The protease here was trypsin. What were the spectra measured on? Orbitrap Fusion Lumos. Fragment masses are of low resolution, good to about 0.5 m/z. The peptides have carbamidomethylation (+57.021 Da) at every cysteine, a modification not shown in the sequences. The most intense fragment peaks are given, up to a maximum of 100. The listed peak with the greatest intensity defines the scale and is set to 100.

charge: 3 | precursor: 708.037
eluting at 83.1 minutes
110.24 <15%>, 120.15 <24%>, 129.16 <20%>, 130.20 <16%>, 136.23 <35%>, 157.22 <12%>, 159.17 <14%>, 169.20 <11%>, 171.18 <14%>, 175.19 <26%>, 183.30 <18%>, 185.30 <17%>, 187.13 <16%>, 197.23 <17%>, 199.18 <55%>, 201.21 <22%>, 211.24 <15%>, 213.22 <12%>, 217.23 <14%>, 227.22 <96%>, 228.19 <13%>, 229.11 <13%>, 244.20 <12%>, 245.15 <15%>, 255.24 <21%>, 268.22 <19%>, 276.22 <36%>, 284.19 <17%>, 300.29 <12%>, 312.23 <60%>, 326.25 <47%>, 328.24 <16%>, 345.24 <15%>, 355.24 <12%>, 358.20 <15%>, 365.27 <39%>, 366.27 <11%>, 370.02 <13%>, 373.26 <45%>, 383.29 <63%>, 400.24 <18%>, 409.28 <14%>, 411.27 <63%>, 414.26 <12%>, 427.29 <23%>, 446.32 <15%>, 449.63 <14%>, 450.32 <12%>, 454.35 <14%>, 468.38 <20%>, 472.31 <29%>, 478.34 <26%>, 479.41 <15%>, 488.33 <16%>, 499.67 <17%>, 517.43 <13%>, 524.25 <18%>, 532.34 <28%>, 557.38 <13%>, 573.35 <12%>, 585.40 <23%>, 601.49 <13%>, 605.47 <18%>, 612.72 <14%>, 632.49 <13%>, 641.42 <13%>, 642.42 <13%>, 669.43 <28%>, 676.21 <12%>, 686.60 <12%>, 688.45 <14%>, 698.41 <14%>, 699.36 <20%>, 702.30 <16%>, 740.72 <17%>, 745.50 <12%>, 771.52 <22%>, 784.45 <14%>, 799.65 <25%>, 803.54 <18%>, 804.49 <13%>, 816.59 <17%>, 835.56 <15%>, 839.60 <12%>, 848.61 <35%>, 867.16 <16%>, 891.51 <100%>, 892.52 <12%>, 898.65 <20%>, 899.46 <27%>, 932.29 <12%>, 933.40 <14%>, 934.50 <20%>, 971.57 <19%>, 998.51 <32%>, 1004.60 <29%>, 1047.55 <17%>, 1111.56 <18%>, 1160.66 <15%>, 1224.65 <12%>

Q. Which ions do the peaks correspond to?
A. 110.24 Imm-H, 120.15 Imm-F, 175.19 y1, 199.18 a2, 227.22 b2, 326.25 b3, 409.28 b4-H2O or y10+++, 427.29 b4, 524.25 b5, 532.34 y4, 669.43 y5, 702.30 prec-H2O+++, 771.52 a7, 784.45 y6, 848.61 y14++, 899.46 y7, 998.51 y8, 1111.56 y9, 1224.65 y10

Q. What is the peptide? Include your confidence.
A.
* PEVTPFQVLIVDDHPLM[Oxidation]R | confident, 99%

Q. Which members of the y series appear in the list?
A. y1, y4, y5, y6, y7, y8, y9, y10 and y14.

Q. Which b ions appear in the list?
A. b2, b3, b4 and b5.